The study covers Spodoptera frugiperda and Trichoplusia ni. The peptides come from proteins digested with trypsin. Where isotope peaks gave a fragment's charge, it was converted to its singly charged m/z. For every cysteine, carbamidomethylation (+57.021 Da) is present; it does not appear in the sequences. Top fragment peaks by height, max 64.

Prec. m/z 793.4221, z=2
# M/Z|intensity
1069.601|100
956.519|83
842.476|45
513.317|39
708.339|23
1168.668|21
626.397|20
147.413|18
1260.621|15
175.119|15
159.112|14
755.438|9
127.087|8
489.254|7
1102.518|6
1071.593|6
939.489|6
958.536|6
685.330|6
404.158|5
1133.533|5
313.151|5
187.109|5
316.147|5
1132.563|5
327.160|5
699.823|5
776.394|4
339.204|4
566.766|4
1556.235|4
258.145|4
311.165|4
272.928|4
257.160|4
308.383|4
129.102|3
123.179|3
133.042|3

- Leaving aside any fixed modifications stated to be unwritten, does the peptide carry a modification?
  The answer is no.

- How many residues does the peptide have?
  It has 15 residues.

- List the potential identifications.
  IGSCVLNSELPAAVR - high, 99%

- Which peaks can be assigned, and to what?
  133.042 C(cam) immonium, 175.119 y1, 257.160 y2-NH3, 258.145 b3, 339.204 int(PAAV), 404.158 int(GSCV), 513.317 y5, 626.397 y6, 755.438 y7, 842.476 y8, 939.489 y9-NH3, 956.519 y9, 1069.601 y10, 1168.668 y11

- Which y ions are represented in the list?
  y1, y5, y6, y7, y8, y9, y10 and y11.

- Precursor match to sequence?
  The calculated m/z is 793.4220, so the error is +0.2 ppm.